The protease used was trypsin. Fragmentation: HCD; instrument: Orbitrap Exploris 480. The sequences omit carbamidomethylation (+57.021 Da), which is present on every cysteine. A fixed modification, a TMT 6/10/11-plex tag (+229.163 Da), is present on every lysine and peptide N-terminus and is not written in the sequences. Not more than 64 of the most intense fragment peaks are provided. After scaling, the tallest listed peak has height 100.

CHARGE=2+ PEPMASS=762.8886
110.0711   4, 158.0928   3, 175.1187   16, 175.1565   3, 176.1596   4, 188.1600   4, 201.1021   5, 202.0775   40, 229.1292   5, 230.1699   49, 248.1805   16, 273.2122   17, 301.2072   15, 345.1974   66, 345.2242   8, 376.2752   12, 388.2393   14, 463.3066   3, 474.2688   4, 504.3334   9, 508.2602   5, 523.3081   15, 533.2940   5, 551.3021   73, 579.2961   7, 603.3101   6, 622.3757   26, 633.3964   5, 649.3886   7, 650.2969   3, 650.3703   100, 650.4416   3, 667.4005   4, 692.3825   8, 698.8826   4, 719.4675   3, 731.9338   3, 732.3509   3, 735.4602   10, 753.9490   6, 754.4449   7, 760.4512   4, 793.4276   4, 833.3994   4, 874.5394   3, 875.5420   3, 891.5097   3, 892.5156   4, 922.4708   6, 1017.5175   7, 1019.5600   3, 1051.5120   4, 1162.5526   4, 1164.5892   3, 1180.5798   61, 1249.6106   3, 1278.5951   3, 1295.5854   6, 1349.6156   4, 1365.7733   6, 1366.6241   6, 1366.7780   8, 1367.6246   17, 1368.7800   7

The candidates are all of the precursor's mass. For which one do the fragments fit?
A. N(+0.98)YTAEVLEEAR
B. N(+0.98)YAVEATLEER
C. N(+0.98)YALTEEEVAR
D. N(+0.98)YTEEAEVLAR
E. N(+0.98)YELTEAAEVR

Candidate C: N(+0.98)YALTEEEVAR.

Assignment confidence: high, 99%
Ions assigned: y1 (175.1187); y3 (345.2242); y4 (474.2688); y5 (603.3101); y6 (732.3509); y7 (833.3994); y9 (1017.5175); b1 (345.1974); b2 (508.2602); b3 (579.2961); b4 (692.3825); b5 (793.4276); b6 (922.4708); b7 (1051.5120); y1-NH3 (158.0928); y2-NH3 (229.1292); b8-H2O (1162.5526); a3 (551.3021); whole tag (230.1699)